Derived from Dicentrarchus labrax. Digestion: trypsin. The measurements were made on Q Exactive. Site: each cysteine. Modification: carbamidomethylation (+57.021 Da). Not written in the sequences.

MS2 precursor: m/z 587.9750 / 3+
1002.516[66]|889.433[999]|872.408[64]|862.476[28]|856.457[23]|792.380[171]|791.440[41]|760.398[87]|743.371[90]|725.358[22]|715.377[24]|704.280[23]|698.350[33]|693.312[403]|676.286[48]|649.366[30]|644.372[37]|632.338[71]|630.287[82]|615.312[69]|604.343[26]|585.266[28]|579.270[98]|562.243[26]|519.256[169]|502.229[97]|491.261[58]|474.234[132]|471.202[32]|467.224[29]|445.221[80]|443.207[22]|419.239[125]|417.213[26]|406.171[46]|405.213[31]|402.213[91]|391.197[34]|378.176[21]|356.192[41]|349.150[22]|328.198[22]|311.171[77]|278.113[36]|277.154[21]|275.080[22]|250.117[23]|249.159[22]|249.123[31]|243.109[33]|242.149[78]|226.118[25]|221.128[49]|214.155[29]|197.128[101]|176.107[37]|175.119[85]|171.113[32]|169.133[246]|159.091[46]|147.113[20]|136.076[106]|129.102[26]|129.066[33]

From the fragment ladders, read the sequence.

The 3+ precursor ion, m/z 587.9750, has neutral mass 1760.903 Da.

y-ion series, C-terminus onward, starting at 19.018 (water plus a proton):
y1 175.119: +156.101 = R
y3 419.239: +244.120 = perhaps F + P, or L/I + M (order unknown)
y4 579.270: +160.031 = C(+57.02)
y5 693.312: +114.042 = N
y6 792.380: +99.068 = V
y7 889.433: +97.053 = P
y8 1002.516: +113.083 = L/I
Gap between the last y ion and the whole peptide (MH+): 759.39 = an unread stretch

b series (read from the N-terminus; start 1.007, a proton):
b2 171.113: +170.106 = perhaps A + V, or G + L/I (order unknown)
b3 242.149: +71.036 = A
b4 356.192: +114.043 = N
b5 519.256: +163.064 = Y
b6 632.338: +113.082 = L/I
b7 760.398: +128.060 = Q

Combined: {170.106}ANYLQLPVNC{244.120}R. These steps give only the mass of each gap. Read L as L or I.

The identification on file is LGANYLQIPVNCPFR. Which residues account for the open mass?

170.106: LG, 170.106 by calculation
244.120: PF, 244.121 by calculation
Whole peptide: calculated 1760.903 Da, measured 1760.903.

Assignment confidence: secure
Fragment ions: int GA (129.066), imm. Y (136.076), int PV-CO (169.133), b2 (171.113), y1 (175.119), int PV (197.128), a3 (214.155), b3 (242.149), int GAN (243.109), int YL-CO (249.159), int NY-CO (250.117), int NC (275.080), int YL (277.154), int NY (278.113), int PVN (311.171), a4 (328.198), int ANY (349.150), b4 (356.192), int NYL (391.197), y3-NH3 (402.213), int YLQ (405.213), int GANY (406.171), y3 (419.239), y7++ (445.221), int PVNC (471.202), a5 (491.261), b5-NH3 (502.229), b5 (519.256), y4-NH3 (562.243), y4 (579.270), a6 (604.343), b6-NH3 (615.312), b6 (632.338), y5-NH3 (676.286), y5 (693.312), b7-NH3 (743.371), b7 (760.398), y6 (792.380), b8-NH3 (856.457), y7-NH3 (872.408), y7 (889.433), y8 (1002.516)